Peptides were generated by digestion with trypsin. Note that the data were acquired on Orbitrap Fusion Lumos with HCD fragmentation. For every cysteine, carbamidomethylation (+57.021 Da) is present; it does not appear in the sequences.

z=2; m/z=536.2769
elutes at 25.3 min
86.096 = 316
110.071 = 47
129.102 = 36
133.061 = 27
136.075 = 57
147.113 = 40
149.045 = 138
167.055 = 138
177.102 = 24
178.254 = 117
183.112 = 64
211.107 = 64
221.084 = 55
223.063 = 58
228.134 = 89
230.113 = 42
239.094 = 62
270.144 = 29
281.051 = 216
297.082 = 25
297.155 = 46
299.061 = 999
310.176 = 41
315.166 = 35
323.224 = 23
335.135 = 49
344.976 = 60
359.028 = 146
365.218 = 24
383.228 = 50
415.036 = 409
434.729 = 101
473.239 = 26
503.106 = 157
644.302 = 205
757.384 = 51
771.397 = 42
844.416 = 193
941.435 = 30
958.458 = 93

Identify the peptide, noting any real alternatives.
LNSIGNYYK
Confidence: 0.99
Runners-up: -

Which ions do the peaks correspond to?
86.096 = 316 [immonium L/I]
110.071 = 47 [unassigned]
129.102 = 36 [y1-H2O]
133.061 = 27 [unassigned]
136.075 = 57 [immonium Y]
147.113 = 40 [y1]
149.045 = 138 [unassigned]
167.055 = 138 [unassigned]
177.102 = 24 [unassigned]
178.254 = 117 [unassigned]
183.112 = 64 [unassigned]
211.107 = 64 [b2-NH3]
221.084 = 55 [unassigned]
223.063 = 58 [unassigned]
228.134 = 89 [b2]
230.113 = 42 [unassigned]
239.094 = 62 [unassigned]
270.144 = 29 [unassigned]
281.051 = 216 [unassigned]
297.082 = 25 [unassigned]
297.155 = 46 [b3-H2O]
299.061 = 999 [unassigned]
310.176 = 41 [y2]
315.166 = 35 [b3]
323.224 = 23 [unassigned]
335.135 = 49 [int GNY]
344.976 = 60 [unassigned]
359.028 = 146 [unassigned]
365.218 = 24 [unassigned]
383.228 = 50 [unassigned]
415.036 = 409 [unassigned]
434.729 = 101 [unassigned]
473.239 = 26 [y3]
503.106 = 157 [unassigned]
644.302 = 205 [y5]
757.384 = 51 [y6]
771.397 = 42 [unassigned]
844.416 = 193 [y7]
941.435 = 30 [y8-NH3]
958.458 = 93 [y8]

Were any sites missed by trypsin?
Zero.

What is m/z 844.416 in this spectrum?
The peak at m/z 844.416 is the ion y7, which here means the last 7 residues (SIGNYYK), charge 1+.

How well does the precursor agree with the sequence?
Since the calculated m/z is 536.2771, the error works out to -0.4 ppm.